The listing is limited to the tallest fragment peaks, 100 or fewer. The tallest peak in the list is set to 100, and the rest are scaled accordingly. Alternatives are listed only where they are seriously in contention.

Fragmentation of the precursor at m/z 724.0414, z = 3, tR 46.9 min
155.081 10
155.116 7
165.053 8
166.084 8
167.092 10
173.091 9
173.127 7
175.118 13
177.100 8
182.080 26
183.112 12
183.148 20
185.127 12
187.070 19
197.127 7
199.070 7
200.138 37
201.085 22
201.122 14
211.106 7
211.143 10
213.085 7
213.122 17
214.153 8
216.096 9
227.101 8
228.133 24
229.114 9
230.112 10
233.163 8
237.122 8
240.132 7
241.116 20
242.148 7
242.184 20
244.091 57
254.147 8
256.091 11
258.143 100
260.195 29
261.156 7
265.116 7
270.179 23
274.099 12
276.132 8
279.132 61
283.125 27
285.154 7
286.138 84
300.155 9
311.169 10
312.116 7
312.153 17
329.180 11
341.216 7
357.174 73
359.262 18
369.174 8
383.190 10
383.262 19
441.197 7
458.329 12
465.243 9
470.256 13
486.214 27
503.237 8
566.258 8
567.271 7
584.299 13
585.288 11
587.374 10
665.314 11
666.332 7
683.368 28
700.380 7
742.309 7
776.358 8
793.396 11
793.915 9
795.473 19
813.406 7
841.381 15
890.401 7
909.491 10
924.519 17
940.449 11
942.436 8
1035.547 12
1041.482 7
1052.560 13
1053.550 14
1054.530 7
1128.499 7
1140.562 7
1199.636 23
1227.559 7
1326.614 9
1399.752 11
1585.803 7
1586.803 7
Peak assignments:
y2: 260.195
y3: 359.262
y4: 458.329
y5: 587.374
y7: 795.473
y8: 924.519
y9: 1052.560
y10: 1199.636
y12: 1399.752
y12²⁺: 700.380
y14: 1585.803
y14²⁺: 793.396
b2: 286.138
b3: 357.174
b4: 486.214
b5: 585.288
y2-H2O: 242.184
y9-NH3: 1035.547
b5-H2O: 567.271
a2: 258.143
a3: 329.180
internal GES-H2O: 256.091
internal GES: 274.099
internal AEV: 300.155
internal HEVV: 465.243
y14 M+1: 1586.803
Best hit: [+57.0215]-VEAEVGESLFQEAHEVVLK
Posterior probability: 0.70

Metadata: Cleaved with trypsin. Fragmentation method: HCD.